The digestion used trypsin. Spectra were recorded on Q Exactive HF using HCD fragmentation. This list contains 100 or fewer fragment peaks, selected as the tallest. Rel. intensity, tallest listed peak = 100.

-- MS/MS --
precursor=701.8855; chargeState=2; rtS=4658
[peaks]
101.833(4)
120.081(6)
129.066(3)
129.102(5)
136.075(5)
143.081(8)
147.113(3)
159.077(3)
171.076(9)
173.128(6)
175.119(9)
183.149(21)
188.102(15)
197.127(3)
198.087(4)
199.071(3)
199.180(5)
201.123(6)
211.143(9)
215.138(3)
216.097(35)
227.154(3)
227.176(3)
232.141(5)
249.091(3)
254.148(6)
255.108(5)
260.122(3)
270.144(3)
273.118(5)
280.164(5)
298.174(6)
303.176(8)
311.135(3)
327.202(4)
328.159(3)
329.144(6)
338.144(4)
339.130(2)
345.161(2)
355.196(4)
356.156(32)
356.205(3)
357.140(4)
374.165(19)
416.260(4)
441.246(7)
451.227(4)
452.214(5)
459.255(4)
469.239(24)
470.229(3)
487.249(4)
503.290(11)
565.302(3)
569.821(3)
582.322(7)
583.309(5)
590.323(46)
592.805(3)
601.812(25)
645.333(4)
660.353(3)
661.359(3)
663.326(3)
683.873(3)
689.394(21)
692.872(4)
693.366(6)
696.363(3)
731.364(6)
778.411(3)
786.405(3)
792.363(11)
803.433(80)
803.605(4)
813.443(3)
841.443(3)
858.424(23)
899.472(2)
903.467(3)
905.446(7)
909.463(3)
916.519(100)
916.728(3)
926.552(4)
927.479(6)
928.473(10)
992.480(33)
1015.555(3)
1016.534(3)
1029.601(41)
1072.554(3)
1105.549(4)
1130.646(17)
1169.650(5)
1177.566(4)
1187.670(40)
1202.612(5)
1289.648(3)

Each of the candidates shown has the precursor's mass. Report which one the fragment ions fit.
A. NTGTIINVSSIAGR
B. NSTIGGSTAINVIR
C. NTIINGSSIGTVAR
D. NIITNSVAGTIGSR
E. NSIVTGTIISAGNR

Answer: A, NTGTIINVSSIAGR. Matches among the b and y ions: 17 for A, 1 for B, 4 for C, 4 for D and 1 for E.

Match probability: 0.99
Peak identities:
m/z 175.119: y1
m/z 232.141: y2
m/z 303.176: y3
m/z 416.260: y4
m/z 503.290: y5
m/z 590.323: y6
m/z 689.394: y7
m/z 803.433: y8
m/z 916.519: y9
m/z 1029.601: y10
m/z 1130.646: y11
m/z 1187.670: y12
m/z 216.097: b2
m/z 273.118: b3
m/z 374.165: b4
m/z 487.249: b5
m/z 813.443: b8
m/z 786.405: y8-NH3
m/z 1169.650: y12-H2O
m/z 198.087: b2-H2O
m/z 199.071: b2-NH3
m/z 255.108: b3-H2O
m/z 356.156: b4-H2O
m/z 357.140: b4-NH3
m/z 469.239: b5-H2O
m/z 582.322: b6-H2O
m/z 583.309: b6-NH3
m/z 696.363: b7-H2O
m/z 188.102: a2
m/z 459.255: a5
m/z 692.872: precursor-H2O²⁺
m/z 693.366: precursor-NH3²⁺
m/z 129.066: internal AG
m/z 159.077: internal TG
m/z 173.128: internal SI-CO
m/z 197.127: internal TI-H2O
m/z 199.180: internal II-CO
m/z 201.123: internal SI
m/z 215.138: internal TI
m/z 227.176: internal II
m/z 260.122: internal TGT
m/z 327.202: internal INV